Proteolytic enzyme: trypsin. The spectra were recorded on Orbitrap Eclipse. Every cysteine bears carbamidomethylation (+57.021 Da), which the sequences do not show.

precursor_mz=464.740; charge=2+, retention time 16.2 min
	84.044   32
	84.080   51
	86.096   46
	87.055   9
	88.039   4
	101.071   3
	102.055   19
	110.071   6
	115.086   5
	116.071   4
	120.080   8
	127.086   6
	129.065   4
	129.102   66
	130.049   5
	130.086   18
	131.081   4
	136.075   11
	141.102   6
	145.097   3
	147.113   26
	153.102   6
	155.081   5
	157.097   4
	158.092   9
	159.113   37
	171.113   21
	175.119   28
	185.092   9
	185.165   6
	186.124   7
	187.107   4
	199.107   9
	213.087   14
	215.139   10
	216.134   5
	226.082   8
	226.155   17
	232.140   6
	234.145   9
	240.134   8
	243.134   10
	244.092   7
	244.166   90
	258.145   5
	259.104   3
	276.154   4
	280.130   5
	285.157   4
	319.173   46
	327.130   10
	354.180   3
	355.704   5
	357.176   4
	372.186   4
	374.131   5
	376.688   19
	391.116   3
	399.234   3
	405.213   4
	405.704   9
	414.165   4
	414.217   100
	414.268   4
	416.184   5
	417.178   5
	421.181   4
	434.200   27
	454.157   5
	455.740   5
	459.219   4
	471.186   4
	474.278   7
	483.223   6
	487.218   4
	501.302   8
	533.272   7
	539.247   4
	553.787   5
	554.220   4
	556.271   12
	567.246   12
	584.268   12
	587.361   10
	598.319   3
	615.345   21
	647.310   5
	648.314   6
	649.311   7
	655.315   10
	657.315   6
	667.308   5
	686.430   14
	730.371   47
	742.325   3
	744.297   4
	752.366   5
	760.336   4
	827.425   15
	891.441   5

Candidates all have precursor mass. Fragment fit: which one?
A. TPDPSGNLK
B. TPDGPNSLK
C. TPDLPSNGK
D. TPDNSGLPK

Answer: D (TPDNSGLPK). The b and y ion matches total 7 for A, 6 for B, 7 for C and 9 for D.

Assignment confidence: 0.99
Ion assignments:
147.113  y(1)
244.166  y(2)
414.268  y(4)
501.302  y(5)
615.345  y(6)
730.371  y(7)
827.425  y(8)
414.217  y(8)^2
199.107  b(2)
129.102  y(1)-H2O
130.086  y(1)-NH3
226.155  y(2)-H2O
598.319  y(6)-NH3
357.176  y(7)-NH3^2
405.213  y(8)-H2O^2
405.704  y(8)-NH3^2
554.220  b(6)-H2O
667.308  b(7)-H2O
171.113  a(2)
240.134  internal-SGL-H2O
258.145  internal-SGL
259.104  internal-NSG
327.130  internal-PDN
372.186  internal-NSGL
374.131  internal-DNSG
471.186  internal-PDNSG
584.268  internal-PDNSGL
84.080  immonium K-NH3
86.096  immonium L/I
87.055  immonium N
88.039  immonium D